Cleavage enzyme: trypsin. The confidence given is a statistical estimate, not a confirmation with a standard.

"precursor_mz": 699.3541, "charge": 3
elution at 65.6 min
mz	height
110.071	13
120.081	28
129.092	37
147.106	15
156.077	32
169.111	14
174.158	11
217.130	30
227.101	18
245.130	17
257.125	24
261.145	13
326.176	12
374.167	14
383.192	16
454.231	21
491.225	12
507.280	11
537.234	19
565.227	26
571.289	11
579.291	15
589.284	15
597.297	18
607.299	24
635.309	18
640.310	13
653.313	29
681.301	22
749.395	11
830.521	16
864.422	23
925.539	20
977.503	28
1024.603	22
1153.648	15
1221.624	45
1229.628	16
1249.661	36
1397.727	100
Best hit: AGGSAASLIM[+15.9949]PFLDNQVNFK 0.60; something unlisted 0.40
Measured neutral mass: 2095.040 Da
Explained peaks: 749.395 (y6); 864.422 (y7 +D); 977.503 (y8 +L); 1221.624 (y10 +PF); 597.297 (b8-H2O); 120.081 (immonium F)